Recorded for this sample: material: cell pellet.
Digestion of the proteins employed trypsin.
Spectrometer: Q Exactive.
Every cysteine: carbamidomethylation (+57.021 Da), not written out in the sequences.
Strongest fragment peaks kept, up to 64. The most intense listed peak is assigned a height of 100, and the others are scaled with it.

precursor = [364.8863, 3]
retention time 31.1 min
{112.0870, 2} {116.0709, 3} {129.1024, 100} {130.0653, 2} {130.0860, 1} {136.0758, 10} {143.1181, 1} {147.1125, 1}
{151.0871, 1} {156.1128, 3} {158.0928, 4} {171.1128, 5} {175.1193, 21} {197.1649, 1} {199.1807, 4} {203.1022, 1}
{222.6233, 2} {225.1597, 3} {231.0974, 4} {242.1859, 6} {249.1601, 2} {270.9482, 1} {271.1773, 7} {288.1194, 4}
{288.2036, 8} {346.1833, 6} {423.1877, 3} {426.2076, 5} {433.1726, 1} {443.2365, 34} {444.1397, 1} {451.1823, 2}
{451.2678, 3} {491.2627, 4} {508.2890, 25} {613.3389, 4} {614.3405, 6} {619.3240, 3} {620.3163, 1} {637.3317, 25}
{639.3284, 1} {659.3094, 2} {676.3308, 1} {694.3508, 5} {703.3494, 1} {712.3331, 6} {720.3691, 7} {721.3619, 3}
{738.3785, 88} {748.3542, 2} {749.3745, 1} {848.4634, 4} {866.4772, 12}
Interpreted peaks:
- y1, 175.1193
- y2, 288.2036
- y3, 451.2678
- y4, 508.2890
- y5, 637.3317
- y6, 738.3785
- y7, 866.4772
- y1-NH3, 158.0928
- y2-NH3, 271.1773
- y4-NH3, 491.2627
- y5-H2O, 619.3240
- y6-H2O, 720.3691
- y7-H2O, 848.4634
- a2, 199.1807
- TE-CO internal, 203.1022
- TE internal, 231.0974
- LK internal, 242.1859
- TEG internal, 288.1194
- TEGY internal, 451.1823
- Imm-R-NH3, 112.0870
- Imm-Y, 136.0758
Peptide call: ILKTEGYIR - very strong
Mods: none
Formula: C50H85N13O14
Mass error: +2.9 ppm
Intensity explained: 54%
Bond coverage: 7 of 8
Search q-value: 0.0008
From protein: Small ribosomal subunit protein uS8 (rpsH, A0A0B7GXN3)
Protein positions: 39-47
Observed mass: 1091.637 Da
Order not fixed by the main ion series: none